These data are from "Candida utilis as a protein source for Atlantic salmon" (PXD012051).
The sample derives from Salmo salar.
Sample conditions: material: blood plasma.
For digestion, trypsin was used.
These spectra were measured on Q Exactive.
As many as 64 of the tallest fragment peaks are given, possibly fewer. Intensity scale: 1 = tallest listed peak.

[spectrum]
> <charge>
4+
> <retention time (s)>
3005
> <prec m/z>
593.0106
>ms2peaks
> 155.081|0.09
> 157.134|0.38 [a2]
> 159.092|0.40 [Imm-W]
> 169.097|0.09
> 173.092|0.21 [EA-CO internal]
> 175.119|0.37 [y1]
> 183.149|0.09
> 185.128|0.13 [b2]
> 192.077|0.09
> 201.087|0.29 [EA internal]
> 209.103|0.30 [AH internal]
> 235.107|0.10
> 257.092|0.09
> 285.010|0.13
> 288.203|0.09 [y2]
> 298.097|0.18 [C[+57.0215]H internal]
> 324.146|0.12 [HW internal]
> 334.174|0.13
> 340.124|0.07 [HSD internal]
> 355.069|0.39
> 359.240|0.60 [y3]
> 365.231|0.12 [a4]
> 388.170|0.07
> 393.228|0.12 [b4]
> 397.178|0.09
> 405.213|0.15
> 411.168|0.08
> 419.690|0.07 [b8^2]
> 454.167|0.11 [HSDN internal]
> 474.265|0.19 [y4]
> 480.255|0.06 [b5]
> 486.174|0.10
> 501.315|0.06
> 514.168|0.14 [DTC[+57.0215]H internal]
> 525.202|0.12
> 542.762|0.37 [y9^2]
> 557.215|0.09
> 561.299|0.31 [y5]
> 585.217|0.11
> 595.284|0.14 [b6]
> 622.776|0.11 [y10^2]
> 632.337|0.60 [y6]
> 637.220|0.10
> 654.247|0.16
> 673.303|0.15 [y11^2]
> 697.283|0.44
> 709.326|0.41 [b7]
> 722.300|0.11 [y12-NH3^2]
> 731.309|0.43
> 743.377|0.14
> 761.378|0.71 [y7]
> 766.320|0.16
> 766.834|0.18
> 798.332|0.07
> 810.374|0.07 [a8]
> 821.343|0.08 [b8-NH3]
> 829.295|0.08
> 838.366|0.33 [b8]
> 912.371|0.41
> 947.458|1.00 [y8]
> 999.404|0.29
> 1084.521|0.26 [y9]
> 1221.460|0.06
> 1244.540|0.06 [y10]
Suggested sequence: ALAHSDNEADTC[+57.0215]HWEASDALR - confident, 99%
Modifications: carbamidomethylation on C12
Theoretical neutral mass: 2368.0138 Da
Bond coverage: 17 of 20
Protein's organism: Salmo salar
Measured neutral mass: 2368.013 Da